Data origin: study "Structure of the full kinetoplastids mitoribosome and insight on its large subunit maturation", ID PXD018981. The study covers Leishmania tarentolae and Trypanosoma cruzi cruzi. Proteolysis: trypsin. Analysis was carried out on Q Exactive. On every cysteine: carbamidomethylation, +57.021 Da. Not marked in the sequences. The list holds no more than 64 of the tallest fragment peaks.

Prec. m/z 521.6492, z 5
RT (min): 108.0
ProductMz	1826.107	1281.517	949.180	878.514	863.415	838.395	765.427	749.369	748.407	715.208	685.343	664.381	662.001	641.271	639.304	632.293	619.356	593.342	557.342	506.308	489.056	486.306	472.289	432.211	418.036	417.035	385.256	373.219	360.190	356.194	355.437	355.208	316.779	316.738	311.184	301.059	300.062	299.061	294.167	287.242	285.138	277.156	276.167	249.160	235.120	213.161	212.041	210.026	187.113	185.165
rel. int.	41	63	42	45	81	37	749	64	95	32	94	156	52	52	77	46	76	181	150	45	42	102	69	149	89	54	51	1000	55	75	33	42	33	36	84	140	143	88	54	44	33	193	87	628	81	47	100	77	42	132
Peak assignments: {"276.167": "y2", "373.219": "y3", "187.113": "y3^2", "486.306": "y4", "557.342": "y5", "294.167": "b2", "749.369": "b7", "863.415": "b8", "432.211": "b8^2", "1281.517": "b12", "641.271": "b12^2", "355.208": "y3-H2O", "356.194": "y3-NH3", "632.293": "b6-H2O", "639.304": "internal PHFWA"}
Proposed sequence: HRPDGSVNMGDDPHFWAQALPTR, probable, 90%
Modifications: none | Molecular formula: C113H166N36O34S | Theoretical neutral mass: 2603.2088 Da | Error: +0.3 ppm | Explained intensity: 35% | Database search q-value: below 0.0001 | Residues whose order the peaks leave open: H1-R2, P3-V7, M9-D12, P13-Q18, T22-R23